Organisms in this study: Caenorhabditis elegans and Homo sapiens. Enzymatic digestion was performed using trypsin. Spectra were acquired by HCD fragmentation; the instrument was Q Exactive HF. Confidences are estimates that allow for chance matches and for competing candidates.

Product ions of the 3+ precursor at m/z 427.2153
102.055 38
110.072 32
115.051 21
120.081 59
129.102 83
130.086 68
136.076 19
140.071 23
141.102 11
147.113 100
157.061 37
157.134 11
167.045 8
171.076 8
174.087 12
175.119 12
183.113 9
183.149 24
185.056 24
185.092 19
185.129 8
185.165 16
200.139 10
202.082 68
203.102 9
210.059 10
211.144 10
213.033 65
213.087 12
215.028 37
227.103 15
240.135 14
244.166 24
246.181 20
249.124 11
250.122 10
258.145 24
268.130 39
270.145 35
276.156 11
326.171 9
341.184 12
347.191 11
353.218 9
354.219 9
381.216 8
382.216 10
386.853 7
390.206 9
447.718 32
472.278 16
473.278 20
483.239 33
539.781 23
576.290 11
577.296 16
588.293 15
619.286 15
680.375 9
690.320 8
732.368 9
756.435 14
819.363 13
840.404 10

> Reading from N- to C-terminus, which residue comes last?
Lysine, i.e. K.

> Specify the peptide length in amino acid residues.
Residue count: 11.

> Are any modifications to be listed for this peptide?
No, there is none to report.

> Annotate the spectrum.
y1 = 147.11, y1-H2O = 129.10, y1-NH3 = 130.09, b2 = 202.08, imm. F = 120.08, imm. E = 102.06, y8^2+ = 483.24, y7^2+ = 447.72, y2-H2O = 258.15, b2-NH3 = 185.06, y9^2+ = 539.78, y10-NH3^2+ = 588.29, a2 = 174.09, y2 = 276.16, y3 = 347.19, y6^2+ = 390.21

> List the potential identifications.
  SNLADRFEAEK, probability 0.99